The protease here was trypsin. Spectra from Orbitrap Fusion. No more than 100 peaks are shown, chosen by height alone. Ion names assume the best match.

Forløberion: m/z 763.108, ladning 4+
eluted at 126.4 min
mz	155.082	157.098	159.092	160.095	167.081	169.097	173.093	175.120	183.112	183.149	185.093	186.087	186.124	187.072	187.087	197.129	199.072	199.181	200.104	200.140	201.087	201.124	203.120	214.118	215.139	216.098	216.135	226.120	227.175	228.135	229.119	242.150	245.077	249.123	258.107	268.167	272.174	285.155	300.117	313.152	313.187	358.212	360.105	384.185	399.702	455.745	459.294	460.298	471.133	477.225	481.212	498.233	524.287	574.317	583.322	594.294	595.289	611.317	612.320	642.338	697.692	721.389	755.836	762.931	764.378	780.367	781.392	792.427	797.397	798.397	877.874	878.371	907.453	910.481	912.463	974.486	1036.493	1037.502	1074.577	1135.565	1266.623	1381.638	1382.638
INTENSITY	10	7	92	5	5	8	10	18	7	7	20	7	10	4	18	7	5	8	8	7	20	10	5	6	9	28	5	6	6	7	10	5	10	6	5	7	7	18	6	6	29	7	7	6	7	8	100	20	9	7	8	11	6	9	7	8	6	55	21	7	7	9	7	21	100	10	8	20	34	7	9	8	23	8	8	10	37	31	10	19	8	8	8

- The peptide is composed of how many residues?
  28 residues in total.

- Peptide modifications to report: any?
  No, none to report.

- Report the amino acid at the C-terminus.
  Lysine (K).

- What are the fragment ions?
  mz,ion
459.294,y4
574.317,y5 +D
721.389,y6 +F
792.427,y7 +A
907.453,y8 +D
1036.493,y9 +E
1135.565,y10 +V
1381.638,y12 +DM
755.836,y13++ +E
877.874,y15++ +ED
185.093,b2 +SP
313.152,b4 +AG
384.185,b5 +A
498.233,b6 +N
611.317,b7 +I
797.397,b8 +W
910.481,b9 +L
167.081,b2-H2O
481.212,b6-NH3
594.294,b7-NH3
780.367,b8-NH3
157.098,a2
228.135,a3
285.155,a4
583.322,a7
155.082,internal-AT-H2O
169.097,internal-PA
173.093,internal-AT
186.087,internal-AN
186.124,internal-NV-CO
187.072,internal-DA
200.104,internal-AGA
201.124,internal-VE-CO
214.118,internal-NV
216.098,internal-TN
216.135,internal-SK
226.120,internal-PAG
229.119,internal-VE
245.077,internal-ED
313.187,internal-PSK
360.105,internal-DED
524.287,internal-PAGANI
159.092,imm W
160.095,imm W 13C
460.298,y4 13C
612.320,b7 13C
798.397,b8 13C
878.371,y15++ 13C
1037.502,y9 13C
1382.638,y12 13C

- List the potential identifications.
  SPAGANIWLATNVEDEDMVEDAFDPSKK
Confidence: 0.99

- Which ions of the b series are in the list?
  b2, b4, b5, b6, b7, b8 and b9.

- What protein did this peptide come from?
  Catalase-peroxidase (katG, Q5LLG6, Ruegeria pomeroyi), residues 343 to 370.

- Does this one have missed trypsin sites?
  After K27; 1 in total.